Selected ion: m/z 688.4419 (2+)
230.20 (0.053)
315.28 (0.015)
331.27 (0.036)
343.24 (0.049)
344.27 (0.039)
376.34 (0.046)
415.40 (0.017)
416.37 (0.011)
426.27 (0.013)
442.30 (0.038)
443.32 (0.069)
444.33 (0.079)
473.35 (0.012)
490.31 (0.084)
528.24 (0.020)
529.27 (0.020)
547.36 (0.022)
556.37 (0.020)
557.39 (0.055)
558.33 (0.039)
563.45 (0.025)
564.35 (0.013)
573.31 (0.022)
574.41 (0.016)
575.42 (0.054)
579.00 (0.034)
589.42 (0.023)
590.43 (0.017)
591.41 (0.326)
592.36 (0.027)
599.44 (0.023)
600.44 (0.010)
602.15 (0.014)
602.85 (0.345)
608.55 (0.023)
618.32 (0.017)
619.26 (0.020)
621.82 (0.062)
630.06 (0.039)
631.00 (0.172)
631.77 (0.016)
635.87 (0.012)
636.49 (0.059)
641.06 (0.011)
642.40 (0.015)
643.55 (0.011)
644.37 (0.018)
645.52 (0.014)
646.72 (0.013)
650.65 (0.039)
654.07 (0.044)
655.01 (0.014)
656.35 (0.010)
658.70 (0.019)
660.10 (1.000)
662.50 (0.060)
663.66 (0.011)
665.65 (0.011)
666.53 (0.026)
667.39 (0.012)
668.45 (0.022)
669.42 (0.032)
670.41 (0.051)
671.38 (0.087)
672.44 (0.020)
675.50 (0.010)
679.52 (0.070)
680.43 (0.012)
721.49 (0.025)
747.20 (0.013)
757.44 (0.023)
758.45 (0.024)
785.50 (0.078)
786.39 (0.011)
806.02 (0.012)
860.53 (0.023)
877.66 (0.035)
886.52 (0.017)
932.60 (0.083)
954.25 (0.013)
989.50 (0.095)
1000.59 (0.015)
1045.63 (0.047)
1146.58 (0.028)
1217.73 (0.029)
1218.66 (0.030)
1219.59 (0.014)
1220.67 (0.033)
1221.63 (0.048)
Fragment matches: y1 +K[TMT6plex] 376.34 | y2 +N 490.31 | y3 +V 589.42 | y5 +VP 785.50 | y6 +F 932.60 | y7 +L 1045.63 | b1 +[TMT6plex]-T 331.27 | b2 +L 444.33 | b3 +F 591.41 | y4-H2O 668.45 | y4-NH3 669.42 | b3-H2O 573.31 | a3 563.45 | a4 662.50 | precursor-H2O++ 679.52 | b3 iso1 592.36 | y5 iso1 786.39
Candidates:
1) [TMT6plex]-TLFVPVNK[TMT6plex] (almost certain, 99%)
Modified residues: a TMT 6/10/11-plex tag on the N-terminus and a TMT 6/10/11-plex tag on K8
Calculated monoisotopic mass: 1374.8641 Da
Error: +3.8 ppm
Bonds covered: 6 of 7
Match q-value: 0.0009
Source protein: Stabilin-1 (Stab1, Q8R4Y4)
Location: 2367-2374
Taxon: Mus musculus
Neutral mass: 1374.869 Da

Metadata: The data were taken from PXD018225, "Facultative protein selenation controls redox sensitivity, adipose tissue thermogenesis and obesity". The sample originates from Mus musculus. The digest was prepared with trypsin. Precursors were fragmented using CID; instrument: LTQ Orbitrap Velos. Fragment m/z values are accurate only to about 0.5.